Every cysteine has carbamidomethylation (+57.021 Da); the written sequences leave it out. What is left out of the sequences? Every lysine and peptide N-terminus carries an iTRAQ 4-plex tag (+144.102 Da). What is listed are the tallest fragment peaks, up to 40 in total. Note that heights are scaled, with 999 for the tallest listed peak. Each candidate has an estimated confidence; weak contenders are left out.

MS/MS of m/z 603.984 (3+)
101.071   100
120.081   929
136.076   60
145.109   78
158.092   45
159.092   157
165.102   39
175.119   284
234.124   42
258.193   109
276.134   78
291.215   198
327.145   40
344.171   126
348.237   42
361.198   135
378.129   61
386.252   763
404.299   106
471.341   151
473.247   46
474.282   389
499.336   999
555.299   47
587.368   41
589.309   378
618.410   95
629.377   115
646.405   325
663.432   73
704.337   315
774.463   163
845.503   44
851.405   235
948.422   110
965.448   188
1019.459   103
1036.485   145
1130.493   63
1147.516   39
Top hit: LQIFQANFDDLWR - high, 99%
Modified residues: only the fixed ones | Share of listed intensity explained: 89%
Assigned peaks: 175.119 -> y1, 361.198 -> y2, 474.282 -> y3, 589.309 -> y4, 704.337 -> y5, 851.405 -> y6, 965.448 -> y7, 1036.485 -> y8, 258.193 -> b1, 386.252 -> b2, 499.336 -> b3, 646.405 -> b4, 774.463 -> b5, 845.503 -> b6, 158.092 -> y1-NH3, 344.171 -> y2-NH3, 948.422 -> y7-NH3, 1019.459 -> y8-NH3, 1147.516 -> y9-NH3, 629.377 -> b4-NH3, 471.341 -> a3, 618.410 -> a4, 276.134 -> internal FQ, 378.129 -> internal FDD, 101.071 -> Imm-Q, 120.081 -> Imm-F, 159.092 -> Imm-W, 145.109 -> whole tag

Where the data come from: The biological source of the sample is Mus musculus. Conditions of this sample: material: sperm; itraq mix: Cmtm4 knockout and wild type. The digestion used trypsin. Acquisition instrument: Q Exactive.